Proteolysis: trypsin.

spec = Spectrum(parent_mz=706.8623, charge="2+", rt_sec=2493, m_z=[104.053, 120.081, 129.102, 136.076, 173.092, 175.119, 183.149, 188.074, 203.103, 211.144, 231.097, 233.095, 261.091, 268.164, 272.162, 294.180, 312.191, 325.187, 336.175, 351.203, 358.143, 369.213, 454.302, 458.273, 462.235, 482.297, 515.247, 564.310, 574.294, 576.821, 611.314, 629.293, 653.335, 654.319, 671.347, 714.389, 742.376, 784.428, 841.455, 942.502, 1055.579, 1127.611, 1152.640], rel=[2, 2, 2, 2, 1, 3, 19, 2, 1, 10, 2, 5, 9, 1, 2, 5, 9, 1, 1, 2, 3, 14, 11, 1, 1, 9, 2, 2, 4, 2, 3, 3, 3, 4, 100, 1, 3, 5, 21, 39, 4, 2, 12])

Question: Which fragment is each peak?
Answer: 104.053 imm. M, 175.119 y1, 183.149 PI-28 internal, 211.144 PI internal, 233.095 a2, 261.091 b2, 268.164 GIP internal, 272.162 ITG internal, 294.180 PIT-18 internal, 312.191 PIT internal, 336.175 y6(2+), 358.143 b3, 369.213 PITG internal, 482.297 PITGI internal, 574.294 y5, 576.821 y11(2+), 629.293 b6, 653.335 y6-18, 654.319 y6-17, 671.347 y6, 714.389 a7, 742.376 b7, 784.428 y7, 841.455 y8, 942.502 y9, 1055.579 y10, 1152.640 y11

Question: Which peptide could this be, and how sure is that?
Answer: {"MEPITGIPPSSQR": "confident"}